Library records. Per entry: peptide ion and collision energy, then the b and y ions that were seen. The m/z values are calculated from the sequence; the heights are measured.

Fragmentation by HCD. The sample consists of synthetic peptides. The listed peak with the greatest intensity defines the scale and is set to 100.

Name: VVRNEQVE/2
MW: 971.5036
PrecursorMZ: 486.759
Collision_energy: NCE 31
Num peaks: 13
148.060 39 y1
199.144 6 b2
247.129 19 y2
299.669 7 b5++
355.245 4 b3
363.698 12 b6++
413.233 1 b7++
469.288 4 b4
598.331 34 b5
726.389 100 b6
774.374 13 y6
825.458 17 b7
873.442 4 y7

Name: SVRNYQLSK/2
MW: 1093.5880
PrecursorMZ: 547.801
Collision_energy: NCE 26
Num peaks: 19
147.113 46 y1
187.108 8 b2
234.145 95 y2
310.661 1 b5++
319.679 4 y5++
343.209 5 b3
347.229 31 y3
374.690 27 b6++
431.233 15 b7++
454.751 4 y7++
457.252 4 b4
474.749 14 b8++
620.315 13 b5
638.351 5 y5
748.374 71 b6
752.394 7 y6
861.458 100 b7
908.495 4 y7
948.490 67 b8

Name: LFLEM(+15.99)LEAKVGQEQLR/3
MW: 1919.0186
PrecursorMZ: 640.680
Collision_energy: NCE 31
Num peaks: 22
175.119 3 y1
261.160 40 b2
374.244 4 b3
416.262 3 y3
479.277 3 y8++
514.796 11 y9++
545.304 5 y4
579.317 9 y10++
635.859 16 y11++
650.322 2 b5
673.363 4 y5
709.377 31 y12++
730.384 28 y6
773.898 48 y13++
829.453 17 y7
830.440 100 y14++
903.975 27 y15++
957.548 7 y8
963.486 1 b8
1028.585 10 y9
1157.627 5 y10
1270.711 2 y11

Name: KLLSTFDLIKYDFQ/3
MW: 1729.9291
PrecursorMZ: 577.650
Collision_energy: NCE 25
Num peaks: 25
147.076 100 y1
242.186 6 b2
294.145 16 y2
355.270 14 b3
403.226 7 b7++
407.211 9 y6++
409.172 1 y3
442.302 3 b4
459.768 6 b8++
463.753 6 y7++
516.310 1 b9++
521.266 1 y8++
543.350 12 b5
572.235 4 y4
661.890 3 b11++
690.419 7 b6
700.330 26 y5
719.403 46 b12++
792.937 39 b13++
805.445 30 b7
813.414 20 y6
918.529 17 b8
926.498 4 y7
1031.614 16 b9
1041.525 4 y8

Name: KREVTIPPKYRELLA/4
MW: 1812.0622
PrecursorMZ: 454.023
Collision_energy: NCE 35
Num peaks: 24
203.139 18 y2
207.627 2 b3++
257.161 4 b4++
307.685 9 b5++
364.227 34 b6++
412.753 9 b7++
414.246 4 b3
446.766 5 y7++
461.279 4 b8++
495.293 26 y8++
499.956 26 b12+++
513.314 8 b4
537.651 28 b13+++
543.819 100 y9++
575.345 7 b14+++
600.361 4 y10++
601.367 7 y5
614.362 14 b5
727.446 29 b6
749.430 6 b12++
764.430 20 y6
805.972 6 b13++
892.525 5 y7
989.578 12 y8